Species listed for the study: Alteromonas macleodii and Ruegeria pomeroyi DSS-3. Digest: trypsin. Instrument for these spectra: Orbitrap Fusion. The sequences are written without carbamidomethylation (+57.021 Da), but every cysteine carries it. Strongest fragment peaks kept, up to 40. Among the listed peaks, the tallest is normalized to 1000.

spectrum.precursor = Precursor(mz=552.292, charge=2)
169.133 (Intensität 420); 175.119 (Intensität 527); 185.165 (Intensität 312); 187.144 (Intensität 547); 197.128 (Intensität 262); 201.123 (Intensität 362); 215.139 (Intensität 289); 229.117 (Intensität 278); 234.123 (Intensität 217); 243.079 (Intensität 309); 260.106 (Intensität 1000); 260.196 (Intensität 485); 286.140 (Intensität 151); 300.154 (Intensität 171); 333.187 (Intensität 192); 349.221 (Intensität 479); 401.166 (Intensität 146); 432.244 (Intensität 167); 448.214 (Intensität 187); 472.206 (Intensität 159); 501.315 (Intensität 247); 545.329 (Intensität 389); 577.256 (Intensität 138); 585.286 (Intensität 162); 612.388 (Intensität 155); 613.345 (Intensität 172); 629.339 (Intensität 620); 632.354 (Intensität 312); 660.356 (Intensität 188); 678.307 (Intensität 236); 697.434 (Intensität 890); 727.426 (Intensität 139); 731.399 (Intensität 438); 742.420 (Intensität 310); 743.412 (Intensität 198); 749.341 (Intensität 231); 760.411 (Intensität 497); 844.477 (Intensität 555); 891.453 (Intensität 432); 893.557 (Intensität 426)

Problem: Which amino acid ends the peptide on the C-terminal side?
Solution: K, lysine.

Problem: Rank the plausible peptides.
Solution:
1. MQIADLGDIK (confidence 99%)

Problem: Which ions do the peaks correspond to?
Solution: y2 (260.196), y4 (432.244), y5 (545.329), y6 (660.356), y7 (731.399), y8 (844.477), b2 (260.106), b2-NH3 (243.079), int(DLG) (286.140), int(IAD) (300.154), int(DLGD) (401.166)

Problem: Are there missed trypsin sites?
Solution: Count: 0.

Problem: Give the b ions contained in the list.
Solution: b2.

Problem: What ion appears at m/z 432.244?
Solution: You are looking at y4 at m/z 432.244, which corresponds to the last 4 residues (GDIK), charge 1+.

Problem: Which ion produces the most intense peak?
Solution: The ion observed at m/z 260.106 is b2. It represents the first 2 residues (MQ), charge 1+.